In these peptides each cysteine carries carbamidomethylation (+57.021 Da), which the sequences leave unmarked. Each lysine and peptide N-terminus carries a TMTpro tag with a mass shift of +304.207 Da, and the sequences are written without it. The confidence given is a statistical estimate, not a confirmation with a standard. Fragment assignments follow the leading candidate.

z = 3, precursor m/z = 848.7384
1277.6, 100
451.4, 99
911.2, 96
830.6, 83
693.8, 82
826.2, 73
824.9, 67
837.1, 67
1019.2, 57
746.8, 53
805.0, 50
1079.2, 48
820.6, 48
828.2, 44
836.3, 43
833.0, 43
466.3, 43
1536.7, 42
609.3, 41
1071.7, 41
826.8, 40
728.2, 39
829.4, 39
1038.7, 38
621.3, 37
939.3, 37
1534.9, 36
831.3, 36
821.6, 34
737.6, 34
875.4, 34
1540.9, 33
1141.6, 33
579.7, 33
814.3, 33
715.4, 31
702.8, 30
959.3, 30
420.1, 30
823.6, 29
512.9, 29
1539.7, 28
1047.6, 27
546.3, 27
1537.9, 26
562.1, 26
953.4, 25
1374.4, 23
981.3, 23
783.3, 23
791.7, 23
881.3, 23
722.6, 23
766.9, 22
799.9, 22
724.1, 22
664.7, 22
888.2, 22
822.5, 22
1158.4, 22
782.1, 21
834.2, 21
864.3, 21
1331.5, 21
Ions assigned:
y1 451.4
y3 609.3
y11++ 693.8
b11++ 702.8
y12++ 737.6
y14++ 875.4
b15++ 911.2
y6 939.3
y16++ 953.4
b17++ 1019.2
b18-H2O++ 1038.7
b18++ 1047.6
b7 1071.7
y8 1141.6
b8 1158.4
Top hit: SCSGVEFSTSGSS(fo)NTDTGK
Reliability: speculative
Competing matches: SCSGVEFSTSGS(fo)SNTDTGK, speculative; SCSGVEFSTSGSSNT(fo)DTGK, speculative; SCSGVEFSTS(fo)GSSNTDTGK, speculative
The fragments leave the site open.

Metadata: Derived from Mus musculus. The sample: material: liver; mixed channels: liver from 8 mouse strains (129S1/SvImJ, A/J, C57BL/6J, CAST/EiJ, NOD/ShiLtJ, NZO/HlLtJ, PWK/PhJ, WSB/EiJ). The protease used was trypsin. Mass spectrometer: Orbitrap Eclipse. Fragmentation method: CID. The fragment scans are low resolution (about ±0.5 m/z).